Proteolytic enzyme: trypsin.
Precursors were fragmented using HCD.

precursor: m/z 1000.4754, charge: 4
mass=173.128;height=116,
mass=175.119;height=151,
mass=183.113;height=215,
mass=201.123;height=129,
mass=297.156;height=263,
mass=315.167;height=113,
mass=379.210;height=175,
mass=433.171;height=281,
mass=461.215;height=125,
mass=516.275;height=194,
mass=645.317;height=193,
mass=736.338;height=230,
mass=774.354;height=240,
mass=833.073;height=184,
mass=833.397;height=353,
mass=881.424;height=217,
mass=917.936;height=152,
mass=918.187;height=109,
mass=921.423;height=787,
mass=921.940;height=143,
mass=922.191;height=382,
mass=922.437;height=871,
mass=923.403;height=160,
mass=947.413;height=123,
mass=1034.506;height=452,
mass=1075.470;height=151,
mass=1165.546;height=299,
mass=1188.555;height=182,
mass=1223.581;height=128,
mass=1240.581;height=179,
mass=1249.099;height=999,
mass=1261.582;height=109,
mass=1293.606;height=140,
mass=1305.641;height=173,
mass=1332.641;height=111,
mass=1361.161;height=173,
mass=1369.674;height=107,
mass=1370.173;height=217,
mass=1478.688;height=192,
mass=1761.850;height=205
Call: VTNPGYDTENGIQLPGTSHQQPSVGQQMIFEEHGFR
Chance of being right: 90%
Modified residues: none
Chemical formula: C173H260N50O58S
Calculated mass: 3997.8653 Da
Intensity explained: 83%
Backbone bonds with an ion: 16 of 35
Measured neutral mass: 3997.872 Da
Assignments: y1 = 175.119, y3 = 379.210, y4 = 516.275, y5 = 645.317, y6 = 774.354, y7 = 921.423, y7 2+ = 461.215, y8 = 1034.506, y9 = 1165.546, y10 = 1293.606, y12 = 1478.688, y15 = 1761.850, y15 2+ = 881.424, y22 2+ = 1249.099, y22 3+ = 833.073, y23 2+ = 1305.641, y24 2+ = 1369.674, y33 4+ = 921.940, b2 = 201.123, b3 = 315.167, b12 = 1261.582, y22-NH3 2+ = 1240.581, y24-NH3 2+ = 1361.161, b2-H2O = 183.113, b3-H2O = 297.156, a2 = 173.128, int PGYD = 433.171, y33 4+ isotope = 922.191, y33 4+ 2nd isotope = 922.437, y24 2+ isotope = 1370.173